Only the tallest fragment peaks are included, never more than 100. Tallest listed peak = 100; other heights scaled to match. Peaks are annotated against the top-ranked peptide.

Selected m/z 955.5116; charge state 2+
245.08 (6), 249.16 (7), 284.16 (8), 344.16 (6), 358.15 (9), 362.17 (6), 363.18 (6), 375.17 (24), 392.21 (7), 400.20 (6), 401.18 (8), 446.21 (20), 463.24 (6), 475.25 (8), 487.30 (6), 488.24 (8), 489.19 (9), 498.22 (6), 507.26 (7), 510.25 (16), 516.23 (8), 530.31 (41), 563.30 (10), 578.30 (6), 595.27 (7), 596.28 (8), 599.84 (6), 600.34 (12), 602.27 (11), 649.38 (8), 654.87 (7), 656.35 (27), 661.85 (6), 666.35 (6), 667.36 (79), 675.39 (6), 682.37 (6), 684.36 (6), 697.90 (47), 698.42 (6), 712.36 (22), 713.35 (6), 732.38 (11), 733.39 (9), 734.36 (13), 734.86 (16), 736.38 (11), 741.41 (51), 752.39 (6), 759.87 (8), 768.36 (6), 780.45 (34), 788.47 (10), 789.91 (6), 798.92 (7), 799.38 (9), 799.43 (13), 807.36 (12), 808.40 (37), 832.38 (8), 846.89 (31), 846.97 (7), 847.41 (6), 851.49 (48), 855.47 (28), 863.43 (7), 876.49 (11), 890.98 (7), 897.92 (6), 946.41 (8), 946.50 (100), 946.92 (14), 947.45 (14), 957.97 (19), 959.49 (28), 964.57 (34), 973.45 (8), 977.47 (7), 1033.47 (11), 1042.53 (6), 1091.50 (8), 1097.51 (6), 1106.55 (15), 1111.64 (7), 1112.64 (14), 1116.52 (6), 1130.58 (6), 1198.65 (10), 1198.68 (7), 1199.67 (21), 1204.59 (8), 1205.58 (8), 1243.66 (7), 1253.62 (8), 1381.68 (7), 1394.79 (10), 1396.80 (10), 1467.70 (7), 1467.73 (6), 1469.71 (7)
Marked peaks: 530.31 y4+ | 667.36 y5+ | 780.45 y6+ | 851.49 y7+ | 964.57 y8+ | 1111.64 y9+ | 1198.68 y10+ | 599.84 y10++ | 649.38 y11++ | 1394.79 y12+ | 697.90 y12++ | 741.41 y13++ | 798.92 y14++ | 855.47 y15++ | 890.98 y16++ | 516.23 b5+ | 712.36 b7+ | 799.38 b8+ | 1130.58 b11+ | 1243.66 b12+ | 789.91 y14-H2O++ | 846.97 y15-NH3++ | 498.22 b5-H2O+ | 595.27 b6-H2O+ | 488.24 a5+ | 684.36 a7+ | 946.50 precursor-H2O++ | 284.16 SPV internal | 799.43 y14++ isotope
Peptide call: EALDSPVSFLALHNQIR
Confidence: confident
Next best: -
PTMs: none
Formula: C85H136N24O26
Monoisotopic mass: 1909.0058 Da
Explained intensity: 46%
Bond coverage: 13 of 16
Measured neutral mass: 1909.009 Da
Residues the ladder does not order: N14-R17
Probably co-isolated: DTPMEMLNNMGSLHYR, 2+, precursor 954.93. Ions: 475.25 y3+ | 732.38 y6+ | 1091.50 y9+ | 1204.59 y10+

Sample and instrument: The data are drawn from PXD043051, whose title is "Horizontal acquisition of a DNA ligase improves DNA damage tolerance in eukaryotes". Source organism: Adineta vaga. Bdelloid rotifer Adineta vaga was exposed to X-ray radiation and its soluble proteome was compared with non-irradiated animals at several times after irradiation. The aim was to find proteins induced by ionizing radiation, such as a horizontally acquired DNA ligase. Sample conditions: material: whole animal soluble protein extract. Cleaved with trypsin. Spectra from timsTOF Pro.